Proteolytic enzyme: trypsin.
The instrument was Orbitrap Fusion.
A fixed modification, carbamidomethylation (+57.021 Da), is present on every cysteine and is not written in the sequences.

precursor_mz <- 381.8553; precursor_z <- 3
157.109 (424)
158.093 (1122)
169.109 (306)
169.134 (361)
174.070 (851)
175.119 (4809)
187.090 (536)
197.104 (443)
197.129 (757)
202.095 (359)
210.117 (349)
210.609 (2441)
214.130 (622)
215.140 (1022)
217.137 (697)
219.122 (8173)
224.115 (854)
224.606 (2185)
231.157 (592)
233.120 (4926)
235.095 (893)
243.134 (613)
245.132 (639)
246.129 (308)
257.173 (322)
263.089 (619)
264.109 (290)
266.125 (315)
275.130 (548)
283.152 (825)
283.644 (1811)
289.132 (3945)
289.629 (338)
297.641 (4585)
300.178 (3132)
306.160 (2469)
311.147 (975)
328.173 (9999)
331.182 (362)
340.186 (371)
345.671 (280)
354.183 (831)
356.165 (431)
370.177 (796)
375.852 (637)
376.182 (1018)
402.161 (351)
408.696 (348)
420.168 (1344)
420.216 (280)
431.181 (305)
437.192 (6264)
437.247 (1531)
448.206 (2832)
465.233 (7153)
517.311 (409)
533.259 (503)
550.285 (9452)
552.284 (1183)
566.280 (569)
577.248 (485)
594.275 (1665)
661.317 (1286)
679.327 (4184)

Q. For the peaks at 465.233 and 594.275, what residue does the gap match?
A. The observed gap, 129.042, agrees with the residue mass of glutamate (E), 129.043.

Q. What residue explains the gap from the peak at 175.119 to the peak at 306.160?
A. Gap of 131.041 observed, consistent with residue mass 131.040 for methionine (M).

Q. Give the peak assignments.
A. [(175.119, "y1 +R"), (306.160, "y2 +M"), (550.285, "y4 +IM"), (679.327, "y5 +E"), (408.696, "y6^2 +H"), (214.130, "b2 +RG"), (328.173, "b3 +N"), (465.233, "b4 +H"), (233.120, "b4^2"), (594.275, "b5 +E"), (297.641, "b5^2"), (354.183, "b6^2 +I"), (157.109, "y1-H2O"), (158.093, "y1-NH3"), (289.132, "y2-NH3"), (533.259, "y4-NH3"), (661.317, "y5-H2O"), (197.104, "b2-NH3"), (311.147, "b3-NH3"), (448.206, "b4-NH3"), (224.115, "b4-H2O^2"), (224.606, "b4-NH3^2"), (577.248, "b5-NH3"), (345.671, "b6-NH3^2"), (300.178, "a3"), (566.280, "a5"), (375.852, "prec-H2O^3"), (376.182, "prec-NH3^3"), (215.140, "int. EI-CO"), (217.137, "int. IM-CO"), (235.095, "int. MM-CO"), (243.134, "int. EI"), (245.132, "int. IM"), (263.089, "int. MM")]

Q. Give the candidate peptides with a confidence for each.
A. RGNHEIMMR (near certain, 99%)

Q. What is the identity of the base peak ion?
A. m/z: 328.173 | Ion: b3 | Description: the first 3 residues (RGN), charge 1+

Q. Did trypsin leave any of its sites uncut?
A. Missed after R1; count 1.